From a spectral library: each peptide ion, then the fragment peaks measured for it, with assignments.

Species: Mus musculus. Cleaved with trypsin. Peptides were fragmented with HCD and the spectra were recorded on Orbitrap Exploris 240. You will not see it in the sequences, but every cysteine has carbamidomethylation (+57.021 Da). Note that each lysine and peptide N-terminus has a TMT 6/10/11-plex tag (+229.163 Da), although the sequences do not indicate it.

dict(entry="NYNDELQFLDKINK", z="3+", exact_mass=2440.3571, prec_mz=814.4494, peak_list={110.07: 172, 120.08: (210, "imm F"), 136.07: (156, "imm Y"), 159.09: 61, 173.15: 84, 175.12: 78, 186.15: 79, 228.11: 80, 230.17: (999, "tag ion"), 248.18: 173, 316.21: (65, "a1"), 344.21: (210, "b1"), 376.27: (349, "y1"), 479.27: (77, "a2"), 480.83: (337, "y4^2+"), 490.31: (242, "y2"), 507.27: (84, "b2"), 538.34: (62, "y5^2+"), 603.39: (121, "y3"), 621.31: (124, "b3"), 736.33: (406, "b4"), 760.39: 67, 802.53: 67, 805.53: 98, 806.53: 121, 808.77: (70, "precursor-NH3^3+"), 853.50: (61, "y10^2+"), 865.37: (356, "b5"), 911.01: (66, "y11^2+"), 919.98: (68, "b11^2+"), 978.45: (176, "b6"), 1075.67: (115, "y5"), 1106.51: (162, "b7"), 1133.59: 63, 1135.10: 70, 1142.11: 105, 1142.60: 165, 1143.61: 172, 1253.58: (70, "b8"), 1481.68: (123, "b10")})
Assignment confidence: very high

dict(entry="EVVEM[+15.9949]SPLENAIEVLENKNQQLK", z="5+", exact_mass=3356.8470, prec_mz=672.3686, peak_list={183.15: (370, "int(PL-CO)"), 211.14: (261, "int(PL)"), 226.08: 206, 228.10: 408, 230.17: (395, "tag ion"), 277.08: (203, "int(EM[+15.9949])"), 340.18: (270, "int(PLE)"), 359.21: (152, "b1"), 376.27: (526, "y1"), 451.72: 176, 454.22: (235, "int(PLEN)"), 458.27: (711, "b2"), 489.35: (480, "y2"), 500.25: 166, 525.26: (281, "int(PLENA)"), 557.34: (979, "b3"), 608.88: (311, "y6^2+"), 617.41: (338, "y3"), 657.39: (228, "y7-NH3^2+"), 665.90: (601, "y7^2+"), 686.38: (999, "b4"), 690.85: 178, 691.35: 350, 713.85: 203, 722.85: 686, 723.35: 750, 730.38: 141, 730.42: (756, "y8^2+"), 786.96: (294, "y9^2+"), 787.46: (506, "y9^2+ M+1"), 833.41: (379, "b5"), 836.50: (230, "y10^2+"), 837.00: (449, "y10^2+ M+1"), 859.50: (154, "y5"), 892.51: (216, "y11-NH3^2+"), 901.01: (556, "y11^2+"), 902.44: (262, "b6-H2O"), 920.44: (859, "b6"), 958.06: 236, 2250.39: 155})
Assignment confidence: very high

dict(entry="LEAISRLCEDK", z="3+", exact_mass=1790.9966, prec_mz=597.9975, peak_list={110.07: 205, 115.08: 85, 120.08: 185, 136.07: 211, 173.13: 89, 175.12: 95, 188.16: 98, 227.11: 91, 228.10: 130, 230.17: (746, "tag ion"), 315.25: (122, "a1"), 343.25: (150, "b1"), 367.22: 138, 376.27: (395, "y1"), 450.27: (100, "b6^2+"), 466.29: 168, 472.29: (229, "b2"), 491.29: (176, "y2"), 495.28: 145, 543.33: (365, "b3"), 620.34: (208, "y3"), 656.41: (299, "b4"), 660.85: (164, "y9^2+"), 676.33: 106, 708.86: (254, "b10^2+"), 717.86: 310, 725.37: (126, "y10^2+"), 780.36: (308, "y4"), 781.91: 150, 808.92: 130, 809.42: 193, 817.43: 802, 817.93: 999, 882.50: (162, "b6-NH3"), 893.45: (198, "y5"), 1119.55: (89, "y7-NH3"), 1258.59: 148, 1458.70: 128, 1475.73: 305, 1477.73: 221})
Assignment confidence: very high

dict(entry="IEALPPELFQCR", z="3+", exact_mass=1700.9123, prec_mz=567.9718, peak_list={110.07: 334, 120.08: (999, "imm F"), 175.12: (72, "y1"), 199.10: (73, "int(PE-CO)"), 227.10: (164, "int(PE)"), 230.17: (238, "tag ion"), 315.25: (75, "a1"), 318.12: (68, "y2-NH3"), 324.15: (60, "int(PPE)"), 340.18: (66, "int(PEL)"), 343.25: (87, "b1"), 376.27: 325, 383.72: 146, 397.72: 420, 447.31: 249, 454.26: 87, 463.20: (60, "y3"), 472.29: (546, "b2"), 482.77: 297, 515.33: (141, "a3"), 523.75: (83, "y8^2+"), 534.34: 254, 542.30: 106, 542.34: 59, 542.80: 138, 543.33: (924, "b3"), 556.30: 100, 605.37: 135, 607.32: 73, 610.27: (186, "y4"), 620.82: 214, 621.32: 324, 628.41: (165, "a4"), 656.41: (555, "b4"), 657.37: 469, 723.35: (257, "y5"), 794.42: 147, 852.39: (217, "y6"), 949.44: (480, "y7"), 1046.49: (67, "y8")})
Assignment confidence: very high